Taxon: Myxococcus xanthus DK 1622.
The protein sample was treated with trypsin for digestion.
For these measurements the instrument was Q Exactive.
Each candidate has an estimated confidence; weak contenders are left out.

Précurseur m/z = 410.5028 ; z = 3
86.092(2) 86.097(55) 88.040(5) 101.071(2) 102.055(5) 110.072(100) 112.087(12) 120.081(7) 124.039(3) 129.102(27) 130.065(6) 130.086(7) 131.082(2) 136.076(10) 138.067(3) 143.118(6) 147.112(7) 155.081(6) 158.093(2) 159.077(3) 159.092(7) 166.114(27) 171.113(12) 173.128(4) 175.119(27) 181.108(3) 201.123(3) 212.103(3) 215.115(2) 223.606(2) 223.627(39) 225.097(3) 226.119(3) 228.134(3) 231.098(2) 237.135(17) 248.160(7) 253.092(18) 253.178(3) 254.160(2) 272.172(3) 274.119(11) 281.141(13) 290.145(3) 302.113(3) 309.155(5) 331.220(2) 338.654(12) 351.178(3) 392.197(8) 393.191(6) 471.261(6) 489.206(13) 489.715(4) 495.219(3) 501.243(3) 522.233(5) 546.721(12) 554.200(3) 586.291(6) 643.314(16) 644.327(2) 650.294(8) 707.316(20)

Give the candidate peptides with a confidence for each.
HDWDDDDRR (very high, 99%)

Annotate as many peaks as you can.
88.040 D immonium, 110.072 H immonium, 112.087 R-17 immonium, 158.093 y1-17, 159.092 W immonium, 166.114 y2^2, 175.119 y1, 215.115 y3-17^2, 223.627 y3^2, 225.097 a2, 253.092 b2, 274.119 internal DW-28, 281.141 y4^2, 302.113 internal DW, 331.220 y2, 338.654 y5^2, 489.206 y7^2, 546.721 y8^2, 554.200 b4

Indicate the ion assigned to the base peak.
Peak m/z 110.072 -> H immonium: the immonium ion of histidine.

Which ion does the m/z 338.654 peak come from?
You are looking at y5^2 at m/z 338.654, which corresponds to the last 5 residues (DDDRR), charge 2+.

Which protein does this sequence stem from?
Lipoprotein (MXAN_6421, Q1CYH8), residues 111 to 119.